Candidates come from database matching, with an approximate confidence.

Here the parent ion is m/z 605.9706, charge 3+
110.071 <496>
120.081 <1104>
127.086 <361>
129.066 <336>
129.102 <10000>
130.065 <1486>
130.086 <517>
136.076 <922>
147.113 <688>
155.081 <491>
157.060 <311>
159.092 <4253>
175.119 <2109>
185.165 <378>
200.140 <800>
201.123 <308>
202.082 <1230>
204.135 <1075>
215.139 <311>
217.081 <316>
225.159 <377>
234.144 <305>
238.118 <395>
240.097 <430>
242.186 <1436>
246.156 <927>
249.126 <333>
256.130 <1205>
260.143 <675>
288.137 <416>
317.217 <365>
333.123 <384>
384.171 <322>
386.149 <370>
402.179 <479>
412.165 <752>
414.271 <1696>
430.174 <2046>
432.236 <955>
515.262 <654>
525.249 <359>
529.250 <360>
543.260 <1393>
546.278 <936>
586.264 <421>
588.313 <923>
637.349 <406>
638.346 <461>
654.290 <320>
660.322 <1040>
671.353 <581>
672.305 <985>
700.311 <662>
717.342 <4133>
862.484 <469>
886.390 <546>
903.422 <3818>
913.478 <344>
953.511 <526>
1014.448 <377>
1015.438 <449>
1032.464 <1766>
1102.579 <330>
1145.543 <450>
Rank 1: [+43.0058]-LKPGTMIEWGNNWAR 0.99
Chemical formula: C81H122N24O22S; Precursor mass error: +0.7 ppm; Intensity explained: 56%; Backbone bonds with an ion: 9 of 14; Protein: Protein NipSnap homolog 1 (NIPSNAP1, Q9BPW8); Residues: 192-206; Precursor neutral mass: 1814.890 Da; Order taken from the database: L1-M6
Marked peaks: 127.086 = internal PG-CO, 129.102 = a1, 155.081 = internal PG, 159.092 = immonium W, 175.119 = y1, 238.118 = internal PGT-H2O, 246.156 = y2, 256.130 = internal PGT, 432.236 = y3, 529.250 = y4-NH3, 546.278 = y4, 660.322 = y5, 671.353 = b6, 700.311 = y6-NH3, 717.342 = y6, 886.390 = y7-NH3, 903.422 = y7, 913.478 = b8, 1014.448 = y8-H2O, 1015.438 = y8-NH3, 1032.464 = y8, 1145.543 = y9

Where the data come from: Sample origin: Homo sapiens. Proteins from tissues or cells fractionated by SDS-PAGE (gel bands) or tryptic peptides fractionated by basic pH reversed-phase chromatography; fractions analysed by LC-MS/MS on LTQ Orbitrap Velos or Elite with high-resolution MS and MS/MS. The sample: clinical group: histologically normal; time: adult; material: frontal cortex; extract: SDS-PAGE gel protein fractionation; method: gel fractionation, LTQ Orbitrap Elite; fraction: 20. Enzyme: trypsin. Fragmentation was done with HCD.